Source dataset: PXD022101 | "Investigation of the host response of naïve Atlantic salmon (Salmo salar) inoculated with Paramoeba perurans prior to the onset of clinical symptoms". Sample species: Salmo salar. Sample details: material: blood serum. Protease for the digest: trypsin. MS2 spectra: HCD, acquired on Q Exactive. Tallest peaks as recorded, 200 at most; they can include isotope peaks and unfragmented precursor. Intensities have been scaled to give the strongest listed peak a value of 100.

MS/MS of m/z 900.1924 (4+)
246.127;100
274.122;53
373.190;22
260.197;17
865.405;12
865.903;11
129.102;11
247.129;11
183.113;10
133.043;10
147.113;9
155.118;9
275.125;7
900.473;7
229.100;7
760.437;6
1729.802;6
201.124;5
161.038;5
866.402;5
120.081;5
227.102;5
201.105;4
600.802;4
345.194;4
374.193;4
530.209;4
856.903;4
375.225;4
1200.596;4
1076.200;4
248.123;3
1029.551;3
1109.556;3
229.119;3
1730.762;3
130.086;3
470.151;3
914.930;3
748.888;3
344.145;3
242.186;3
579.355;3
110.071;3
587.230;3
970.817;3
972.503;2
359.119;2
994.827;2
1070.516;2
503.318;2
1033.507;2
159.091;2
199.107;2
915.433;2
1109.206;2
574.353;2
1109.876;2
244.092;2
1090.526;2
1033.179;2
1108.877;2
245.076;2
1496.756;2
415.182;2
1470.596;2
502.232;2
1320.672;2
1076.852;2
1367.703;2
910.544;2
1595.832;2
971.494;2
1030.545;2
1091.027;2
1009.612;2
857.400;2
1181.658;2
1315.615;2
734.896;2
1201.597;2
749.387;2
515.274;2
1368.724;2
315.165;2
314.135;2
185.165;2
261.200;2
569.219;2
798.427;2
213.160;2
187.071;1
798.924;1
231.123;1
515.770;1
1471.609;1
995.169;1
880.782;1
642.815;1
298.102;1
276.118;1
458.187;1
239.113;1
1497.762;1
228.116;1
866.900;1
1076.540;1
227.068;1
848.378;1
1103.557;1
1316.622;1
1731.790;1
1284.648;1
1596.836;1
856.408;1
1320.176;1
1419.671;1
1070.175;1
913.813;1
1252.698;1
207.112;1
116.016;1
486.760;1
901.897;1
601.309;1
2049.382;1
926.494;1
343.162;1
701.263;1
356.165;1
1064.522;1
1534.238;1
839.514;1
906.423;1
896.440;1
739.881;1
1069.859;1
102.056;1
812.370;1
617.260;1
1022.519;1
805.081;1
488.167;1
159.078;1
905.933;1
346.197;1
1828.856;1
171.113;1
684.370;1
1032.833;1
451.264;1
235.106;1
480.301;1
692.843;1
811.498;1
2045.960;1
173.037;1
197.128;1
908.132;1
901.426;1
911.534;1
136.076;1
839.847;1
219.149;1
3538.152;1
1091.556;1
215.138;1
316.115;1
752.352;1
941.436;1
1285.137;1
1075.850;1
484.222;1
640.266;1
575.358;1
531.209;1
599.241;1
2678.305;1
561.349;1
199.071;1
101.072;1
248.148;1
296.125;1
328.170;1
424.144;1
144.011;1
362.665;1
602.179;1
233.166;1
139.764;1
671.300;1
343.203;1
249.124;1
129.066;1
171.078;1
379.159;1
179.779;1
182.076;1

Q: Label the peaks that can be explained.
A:
m/z 101.07: int(AG-CO)
m/z 102.06: immonium E
m/z 110.07: immonium H
m/z 120.08: immonium F
m/z 129.07: int(AG)
m/z 129.10: y1-H2O
m/z 130.09: y1-NH3
m/z 133.04: a1
m/z 147.11: y1
m/z 159.08: int(DA-CO)
m/z 159.09: immonium W
m/z 171.11: int(VA)
m/z 185.17: int(LV-CO)
m/z 187.07: int(DA)
m/z 197.13: int(VP)
m/z 199.11: int(PE-CO)
m/z 201.12: int(VE-CO)
m/z 213.16: int(LV)
m/z 215.14: int(TI)
m/z 227.07: int(ED-H2O)
m/z 227.10: int(PE)
m/z 229.12: int(VE)
m/z 239.11: int(HT)
m/z 242.19: y2-H2O
m/z 244.09: int(DAG)
m/z 245.08: int(ED)
m/z 246.13: a2
m/z 247.13: a2 13C
m/z 260.20: y2
m/z 261.20: y2 13C
m/z 274.12: b2
m/z 275.13: b2 13C
m/z 296.13: int(PES-H2O)
m/z 298.10: int(EDA-H2O)
m/z 314.14: int(PES)
m/z 315.17: int(AKD)
m/z 316.12: int(EDA)
m/z 343.16: int(AGDV)
m/z 344.15: int(VED)
m/z 345.19: a3
m/z 346.20: a3 13C
m/z 359.12: int(DAGD)
m/z 373.19: b3
m/z 374.19: b3 13C
m/z 375.23: y3
m/z 415.18: int(VEDA)
m/z 451.26: int(HTIV)
m/z 484.22: b4-H2O
m/z 486.76: y8++
m/z 502.23: b4
m/z 503.32: y4
m/z 515.27: y9++
m/z 530.21: int(PESTD)
m/z 531.21: int(PESTD) 13C
m/z 574.35: y5
m/z 575.36: y5 13C
m/z 587.23: int(PESTDG)
m/z 599.24: b5-H2O
m/z 600.80: y11++
m/z 601.31: y11++ 13C
m/z 617.26: b5
m/z 752.35: y14++
m/z 760.44: y6
m/z 856.41: y16-H2O++
m/z 856.90: y16-NH3++
m/z 857.40: y16-NH3++ 13C
m/z 865.41: y16++
m/z 865.90: y16++ 13C
m/z 866.40: y16++ 13C2
m/z 866.90: y16++ 13C3
m/z 905.93: y17-H2O++
m/z 906.42: y17-NH3++
m/z 914.93: y17++
m/z 915.43: y17++ 13C
m/z 970.82: y27+++
m/z 971.49: y18++
m/z 972.50: y8
m/z 1029.55: y9
m/z 1030.55: y9 13C
m/z 1032.83: y29+++
m/z 1075.85: y30+++
m/z 1090.53: y20++
m/z 1091.03: y20++ 13C
m/z 1091.56: b20++
m/z 1108.88: y31+++
m/z 1109.21: y31+++ 13C
m/z 1200.60: y11
m/z 1201.60: y11 13C
m/z 1284.65: y23++
m/z 1315.62: y12
m/z 1316.62: y12 13C
m/z 1320.18: y24++
m/z 1320.67: y24++ 13C
m/z 1419.67: b27++
m/z 1729.80: y16
m/z 1828.86: y17

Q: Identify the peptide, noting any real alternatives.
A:
1) C(+57.02)LVEDAGDVAFIKHTIVPESTDGNGPDWAKDLK (confidence 0.99)

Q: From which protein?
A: Serotransferrin-1 (tf1, P80426), residues 529 to 561; number of other genes with the same peptide: 3.